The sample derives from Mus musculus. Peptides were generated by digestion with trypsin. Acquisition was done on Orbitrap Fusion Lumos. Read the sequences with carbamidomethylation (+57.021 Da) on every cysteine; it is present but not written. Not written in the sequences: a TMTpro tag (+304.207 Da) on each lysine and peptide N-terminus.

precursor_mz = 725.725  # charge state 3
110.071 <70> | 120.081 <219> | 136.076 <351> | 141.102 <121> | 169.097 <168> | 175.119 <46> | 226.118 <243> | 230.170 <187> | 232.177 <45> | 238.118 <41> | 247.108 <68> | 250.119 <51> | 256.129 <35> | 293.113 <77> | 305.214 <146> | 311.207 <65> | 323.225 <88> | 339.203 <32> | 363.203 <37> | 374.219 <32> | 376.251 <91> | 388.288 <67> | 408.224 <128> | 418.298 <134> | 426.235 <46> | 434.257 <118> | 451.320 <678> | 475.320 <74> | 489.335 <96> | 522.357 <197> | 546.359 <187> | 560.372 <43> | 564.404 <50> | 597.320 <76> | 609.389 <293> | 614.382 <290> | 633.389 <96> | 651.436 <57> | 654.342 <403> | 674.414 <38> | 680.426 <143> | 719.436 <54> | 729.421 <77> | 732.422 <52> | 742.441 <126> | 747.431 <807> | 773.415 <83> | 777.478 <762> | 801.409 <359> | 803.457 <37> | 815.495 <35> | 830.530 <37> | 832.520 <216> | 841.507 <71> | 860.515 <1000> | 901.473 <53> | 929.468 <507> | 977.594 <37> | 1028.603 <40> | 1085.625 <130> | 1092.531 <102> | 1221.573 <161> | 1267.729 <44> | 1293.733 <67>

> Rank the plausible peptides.
EYGFQYELVQYK - high

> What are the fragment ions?
120.081 [Imm-F], 136.076 [Imm-Y], 305.214 [cleaved tag], 434.257 [b1], 451.320 [y1], 597.320 [b2], 614.382 [y2], 654.342 [b3], 742.441 [y3], 773.415 [a4], 801.409 [b4], 841.507 [y4], 901.473 [a5], 929.468 [b5], 1092.531 [b6], 1221.573 [b7]
Probably mixed in: LGASNLPAGISLPASAK, 3+, precursor 725.77. Ions: 475.320 [b2], 522.357 [y2], 546.359 [b3], 609.389 [y3], 633.389 [b4], 680.426 [y4], 747.431 [b5], 777.478 [y5], 860.515 [b6], 977.594 [y7], 1028.603 [b8], 1085.625 [b9]